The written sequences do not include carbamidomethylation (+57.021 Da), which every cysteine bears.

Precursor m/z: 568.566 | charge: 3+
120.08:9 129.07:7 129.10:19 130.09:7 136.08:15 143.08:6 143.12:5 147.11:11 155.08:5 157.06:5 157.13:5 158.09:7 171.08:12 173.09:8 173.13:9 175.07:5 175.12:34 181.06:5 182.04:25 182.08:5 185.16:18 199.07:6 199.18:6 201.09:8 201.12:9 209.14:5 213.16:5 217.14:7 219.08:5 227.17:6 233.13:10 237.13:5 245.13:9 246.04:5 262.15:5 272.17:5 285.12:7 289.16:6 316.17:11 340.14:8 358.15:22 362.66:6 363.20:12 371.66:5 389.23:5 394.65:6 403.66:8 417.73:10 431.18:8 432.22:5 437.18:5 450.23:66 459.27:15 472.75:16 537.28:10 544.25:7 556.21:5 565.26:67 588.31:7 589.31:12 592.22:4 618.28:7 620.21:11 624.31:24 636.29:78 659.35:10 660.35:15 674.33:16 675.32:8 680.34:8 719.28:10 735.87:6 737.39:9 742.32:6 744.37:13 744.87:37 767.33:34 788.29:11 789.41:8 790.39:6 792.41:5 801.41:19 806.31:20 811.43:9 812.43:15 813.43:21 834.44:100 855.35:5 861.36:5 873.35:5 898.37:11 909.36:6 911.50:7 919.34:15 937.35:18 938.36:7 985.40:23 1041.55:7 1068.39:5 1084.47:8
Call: DM[Oxidation]GYHVSMMADSTSR
How sure: very strong
PTMs: oxidation on M2
Bond coverage: 10 of 14
Protein's organism: Mus musculus
Order not shown by the fragments: D1-H5
Fragment ions: Imm-Y (136.08); y1-NH3 (158.09); y1 (175.12); b2-CH4SO (199.07); y2-NH3 (245.13); y2 (262.15); internal GYH (358.15); y3 (363.20); b7-H2O(2+) (394.65); b7(2+) (403.66); y4-H2O (432.22); y4 (450.23); b5-CH4SO (556.21); y5 (565.26); a5 (592.22); y6-H2O (618.28); b5 (620.21); y6 (636.29); b6 (719.28); y7 (767.33); b7 (806.31); b8-CH4SO (873.35); y8 (898.37); a8 (909.36); b8-H2O (919.34); b8 (937.35); y9 (985.40); b9 (1068.39); y10 (1084.47)

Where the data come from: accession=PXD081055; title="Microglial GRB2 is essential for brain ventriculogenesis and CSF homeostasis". The sample comes from Mus musculus. Sample details: material: whole brain; genotype: wild type (Grb2 fl/fl control). The protease here was trypsin. Setup: Q Exactive Plus, HCD.